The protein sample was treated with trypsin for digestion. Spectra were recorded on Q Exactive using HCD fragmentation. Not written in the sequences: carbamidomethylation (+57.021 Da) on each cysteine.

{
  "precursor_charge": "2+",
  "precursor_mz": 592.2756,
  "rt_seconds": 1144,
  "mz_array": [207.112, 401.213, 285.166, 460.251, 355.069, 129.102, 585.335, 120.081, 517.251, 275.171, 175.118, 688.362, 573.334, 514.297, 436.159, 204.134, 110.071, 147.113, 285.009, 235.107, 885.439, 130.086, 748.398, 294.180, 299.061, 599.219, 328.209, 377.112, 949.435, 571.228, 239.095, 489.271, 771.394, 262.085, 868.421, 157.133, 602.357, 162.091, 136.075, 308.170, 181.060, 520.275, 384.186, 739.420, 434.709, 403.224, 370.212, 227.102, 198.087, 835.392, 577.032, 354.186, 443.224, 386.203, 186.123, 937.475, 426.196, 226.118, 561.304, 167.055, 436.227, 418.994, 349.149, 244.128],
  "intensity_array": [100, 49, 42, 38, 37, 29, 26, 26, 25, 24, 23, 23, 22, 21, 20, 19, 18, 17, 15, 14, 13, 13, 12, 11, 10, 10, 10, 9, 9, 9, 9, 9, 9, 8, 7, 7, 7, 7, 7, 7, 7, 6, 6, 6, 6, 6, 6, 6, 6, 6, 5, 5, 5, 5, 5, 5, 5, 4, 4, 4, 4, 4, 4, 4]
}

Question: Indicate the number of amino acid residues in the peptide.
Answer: The peptide has 11 residues.

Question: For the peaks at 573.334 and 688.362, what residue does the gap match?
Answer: Spacing 115.028 -> aspartate (D), residue mass 115.027.

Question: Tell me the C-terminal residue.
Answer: Residue: lysine (K).

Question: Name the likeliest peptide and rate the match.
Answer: {"SFNM[+15.9949]DIGQAGK": "99%"}

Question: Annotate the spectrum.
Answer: {"F immonium": 120.08, "y1-H2O": 129.10, "y1-NH3": 130.09, "y1": 147.11, "y2-H2O": 186.12, "y2": 204.13, "a2": 207.11, "b2": 235.11, "y3": 275.17, "b3": 349.15, "int NM[+15.9949]D": 377.11, "y4-NH3": 386.20, "y5-NH3": 443.22, "y5": 460.25, "y6": 573.33, "y7": 688.36, "y8-CH4SO": 771.39, "y8": 835.39, "y9-CH4SO": 885.44, "y9": 949.44}

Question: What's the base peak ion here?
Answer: Peak at m/z 207.112, assigned a2: the first 2 residues (SF), charge 1+, minus CO.

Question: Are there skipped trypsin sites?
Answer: No missed cleavages.

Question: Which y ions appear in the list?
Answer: y1, y2, y3, y5, y6, y7, y8 and y9.